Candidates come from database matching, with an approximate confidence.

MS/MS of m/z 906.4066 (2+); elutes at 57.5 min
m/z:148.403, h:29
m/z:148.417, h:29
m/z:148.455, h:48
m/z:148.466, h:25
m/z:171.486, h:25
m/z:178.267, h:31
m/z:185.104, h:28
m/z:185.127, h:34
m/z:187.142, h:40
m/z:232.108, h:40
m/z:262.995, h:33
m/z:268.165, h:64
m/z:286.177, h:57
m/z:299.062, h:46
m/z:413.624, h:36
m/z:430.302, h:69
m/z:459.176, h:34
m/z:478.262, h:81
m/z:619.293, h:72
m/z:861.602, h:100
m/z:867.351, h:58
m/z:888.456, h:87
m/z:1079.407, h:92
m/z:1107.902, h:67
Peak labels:
185.127,b2
268.165,b3-H2O
286.177,b3
867.351,y7
1079.407,y9
Top candidate: AITIYGNPDNC(cam)TNAC(cam)K
Probability: 0.90
Mods: carbamidomethylation on C11 and carbamidomethylation on C15
Monoisotopic mass: 1810.7978 Da
Mass error: +0.5 ppm
Matched intensity: 25%
Backbone bonds with an ion: 4 of 15
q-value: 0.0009
Precursor neutral mass: 1810.799 Da

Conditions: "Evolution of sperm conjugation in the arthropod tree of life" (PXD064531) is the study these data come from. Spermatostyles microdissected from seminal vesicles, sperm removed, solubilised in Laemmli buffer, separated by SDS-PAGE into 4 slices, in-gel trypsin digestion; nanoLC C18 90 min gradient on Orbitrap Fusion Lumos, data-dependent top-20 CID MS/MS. Digestion of the proteins employed trypsin. Source instrument: Orbitrap Fusion Lumos.